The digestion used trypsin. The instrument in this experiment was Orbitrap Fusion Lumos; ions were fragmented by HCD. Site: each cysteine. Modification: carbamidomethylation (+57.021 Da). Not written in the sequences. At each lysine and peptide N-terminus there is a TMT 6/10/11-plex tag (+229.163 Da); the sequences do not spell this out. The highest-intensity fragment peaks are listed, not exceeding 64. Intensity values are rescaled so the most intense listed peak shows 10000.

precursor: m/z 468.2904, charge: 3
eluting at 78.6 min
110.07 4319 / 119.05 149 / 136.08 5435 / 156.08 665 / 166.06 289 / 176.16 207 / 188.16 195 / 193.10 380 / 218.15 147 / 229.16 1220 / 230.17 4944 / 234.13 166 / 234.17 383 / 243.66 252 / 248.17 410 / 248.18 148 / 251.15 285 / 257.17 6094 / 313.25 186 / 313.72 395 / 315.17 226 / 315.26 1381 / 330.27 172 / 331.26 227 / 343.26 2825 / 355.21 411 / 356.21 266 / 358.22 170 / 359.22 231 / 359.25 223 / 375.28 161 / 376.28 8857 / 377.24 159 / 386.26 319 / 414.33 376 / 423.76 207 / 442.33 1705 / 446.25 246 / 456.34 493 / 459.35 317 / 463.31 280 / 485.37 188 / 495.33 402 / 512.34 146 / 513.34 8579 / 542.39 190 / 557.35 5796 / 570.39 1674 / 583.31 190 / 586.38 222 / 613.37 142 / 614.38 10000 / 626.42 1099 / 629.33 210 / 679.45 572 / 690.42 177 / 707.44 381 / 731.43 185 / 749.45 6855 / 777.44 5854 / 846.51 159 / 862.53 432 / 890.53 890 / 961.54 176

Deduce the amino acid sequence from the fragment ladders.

The precursor is at m/z 468.2904, its charge is 3+, and its neutral mass is 1401.849 Da.

With water plus a proton (19.018) as the starting point, the y ladder from the C-terminus reads:
y1 376.28: +357.26 = K(+229.16)
y2 513.34: +137.06 = H
y3 626.42: +113.08 = L/I
y5 846.51: +220.09 = a mass that would fit G + Y
y6 961.54: +115.03 = D
From the last y ion to the whole peptide (MH+): 441.32 = a mass that would fit L/I + V, after taking off the terminal +229.16

The b series is read from the N-terminus and starts from a proton (1.007):
b1 343.26: +342.25 = L/I with the terminal +229.16
b2 442.33: +99.07 = V
b3 557.35: +115.02 = D
b4 614.38: +57.03 = G
b5 777.44: +163.06 = Y
b6 890.53: +113.09 = L/I
End of the b ladder to MH+ - H2O: 494.32 = a mass that would fit H + K(+229.16)

Peptide matched to the spectrum: LVDGYIHK, computed mass 1401.839 Da. Caveat: nothing in these steps tells L from I.

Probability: 0.99
Ions assigned: 614.38: b4, 376.28: y1, 513.34: y2, 749.45: a5, 257.17: y2^2+, 777.44: b5, 557.35: b3, 136.08: Y immonium, 230.17: tag ion, 110.07: H immonium, 343.26: b1, 442.33: b2, 315.26: a1, 626.42: y3, 890.53: b6, 862.53: a6, 495.33: y2-H2O, 313.72: y3^2+, 414.33: a2, 251.15: int IH, 359.25: y1-NH3, 586.38: a4, 423.76: y5^2+, 961.54: y6, 846.51: y5